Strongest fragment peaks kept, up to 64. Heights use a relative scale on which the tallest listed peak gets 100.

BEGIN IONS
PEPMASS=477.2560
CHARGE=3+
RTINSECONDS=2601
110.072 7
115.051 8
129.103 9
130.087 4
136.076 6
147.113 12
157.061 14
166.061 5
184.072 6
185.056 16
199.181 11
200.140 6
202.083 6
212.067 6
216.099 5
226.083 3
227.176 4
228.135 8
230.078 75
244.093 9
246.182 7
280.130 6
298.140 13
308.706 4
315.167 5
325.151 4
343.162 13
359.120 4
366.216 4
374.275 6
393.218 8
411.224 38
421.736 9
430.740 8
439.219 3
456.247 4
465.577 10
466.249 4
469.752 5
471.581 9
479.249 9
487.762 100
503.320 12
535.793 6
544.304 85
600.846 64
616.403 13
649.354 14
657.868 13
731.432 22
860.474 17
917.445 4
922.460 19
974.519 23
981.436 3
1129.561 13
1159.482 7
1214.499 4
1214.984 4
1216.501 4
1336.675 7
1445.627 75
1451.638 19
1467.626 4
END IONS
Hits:
* N[Deamidated]NLLNEDLEKVK, 0.65
* NN[Deamidated]LLNEDLEKVK, 0.30
The peaks do not settle the modification site.
Protein match: Protein kinase C and casein kinase substrate in neurons protein 1 (PACSIN1, Q9BY11)
Taxon: Homo sapiens
Identified fragments under the best match:
mz,ion
487.762,y8^2
544.304,y9^2
230.078,b2
600.846,y10^2
974.519,y8
731.432,y6
860.474,y7
649.354,y11-17^2
657.868,y11^2
343.162,b3
616.403,y5
147.113,y1
503.320,y4
199.181,int. LL-28
479.249,y8-17^2
244.093,int. NE
471.581,p-17^3
129.103,y1-18
421.736,y7-18^2
430.740,y7^2
228.135,int. NL
246.182,y2
535.793,y9-17^2
212.067,b2-18
200.140,int. NL-28
202.083,a2
374.275,y3
315.167,a3
216.099,int. NE-28
130.087,y1-17
227.176,int. LL
359.120,int. NED
456.247,b4
366.216,y6^2
325.151,b3-18
308.706,y5^2
439.219,b4-17
226.083,int. NE-18

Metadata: The sample comes from Homo sapiens. The proteins were cleaved with trypsin. Ion dissociation was performed by HCD.